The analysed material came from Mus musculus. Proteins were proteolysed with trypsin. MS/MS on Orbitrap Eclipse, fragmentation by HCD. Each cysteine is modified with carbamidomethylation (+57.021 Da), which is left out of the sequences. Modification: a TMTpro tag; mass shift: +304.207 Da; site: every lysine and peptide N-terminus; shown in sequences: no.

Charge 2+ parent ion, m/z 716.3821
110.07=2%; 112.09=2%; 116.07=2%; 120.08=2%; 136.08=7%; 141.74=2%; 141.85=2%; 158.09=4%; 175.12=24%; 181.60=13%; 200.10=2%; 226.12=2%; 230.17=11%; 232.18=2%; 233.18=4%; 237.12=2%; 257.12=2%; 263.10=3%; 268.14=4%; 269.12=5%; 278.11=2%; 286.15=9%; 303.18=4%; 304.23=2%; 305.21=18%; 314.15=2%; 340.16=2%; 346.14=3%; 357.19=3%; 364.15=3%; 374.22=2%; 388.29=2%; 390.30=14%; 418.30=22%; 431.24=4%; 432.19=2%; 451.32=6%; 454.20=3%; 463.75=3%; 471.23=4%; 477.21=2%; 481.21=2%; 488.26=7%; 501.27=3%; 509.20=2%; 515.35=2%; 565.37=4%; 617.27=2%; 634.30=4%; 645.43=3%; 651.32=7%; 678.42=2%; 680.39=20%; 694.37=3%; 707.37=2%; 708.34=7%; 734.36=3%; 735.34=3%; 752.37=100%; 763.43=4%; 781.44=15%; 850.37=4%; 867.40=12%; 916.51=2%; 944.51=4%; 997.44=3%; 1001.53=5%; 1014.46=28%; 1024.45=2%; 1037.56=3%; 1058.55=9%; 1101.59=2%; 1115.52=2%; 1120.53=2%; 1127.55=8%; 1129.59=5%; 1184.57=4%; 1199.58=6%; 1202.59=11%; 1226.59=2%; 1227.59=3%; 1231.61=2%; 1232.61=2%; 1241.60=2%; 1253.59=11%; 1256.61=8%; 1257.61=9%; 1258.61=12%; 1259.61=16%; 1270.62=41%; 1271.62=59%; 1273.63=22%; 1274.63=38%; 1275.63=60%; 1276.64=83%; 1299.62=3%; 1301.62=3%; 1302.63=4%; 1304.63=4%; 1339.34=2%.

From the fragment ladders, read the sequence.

Precursor record: m/z 716.3821 | charge 2+ | neutral mass 1430.750 Da.

y series, C-terminal residue first, counted from water plus a proton (19.018):
y1 175.12: +156.10 = R
y2 303.18: +128.06 = Q
y3 374.22: +71.04 = A
y4 431.24: +57.02 = G
y5 488.26: +57.02 = G
y6 651.32: +163.06 = Y
y7 752.37: +101.05 = T
y8 867.40: +115.03 = D
y9 1014.46: +147.06 = F
Subtract the last y ion from the whole peptide (MH+): 417.30 = L/I with the terminal +304.21

b-ion ladder, read starting at the N-terminus, from a single proton (1.007):
b1 418.30: +417.29 = L/I with the terminal +304.21
b2 565.37: +147.07 = F
b3 680.39: +115.02 = D
b4 781.44: +101.05 = T
b5 944.51: +163.07 = Y
b6 1001.53: +57.02 = G
b7 1058.55: +57.02 = G
b8 1129.59: +71.04 = A
MH+ minus water minus the last b ion: 284.16 = possibly Q + R

Peptide matched to the spectrum: IFDTYGGAQR, computed mass 1430.748 Da. The steps do not tell L from I, so the letters chosen there are not shown by the ladders.

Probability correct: 0.99
Fragment matches:
ion	m/z
imm. R-NH3	112.09
imm. F	120.08
imm. Y	136.08
y1-NH3	158.09
y1	175.12
internal GAQ	257.12
internal YGG	278.11
y2-NH3	286.15
y2	303.18
intact tag	305.21
internal GGAQ	314.15
internal FDT-H2O	346.14
y3-NH3	357.19
internal FDT	364.15
y3	374.22
a1	390.30
b1	418.30
y4	431.24
y5-NH3	471.23
y5	488.26
b2	565.37
y6-NH3	634.30
y6	651.32
b3	680.39
precursor-H2O++	707.37
y7-H2O	734.36
y7-NH3	735.34
y7	752.37
b4-H2O	763.43
b4	781.44
y8-NH3	850.37
y8	867.40
a5	916.51
b5	944.51
y9-NH3	997.44
b6	1001.53
y9	1014.46
b7	1058.55
a8	1101.59
b8	1129.59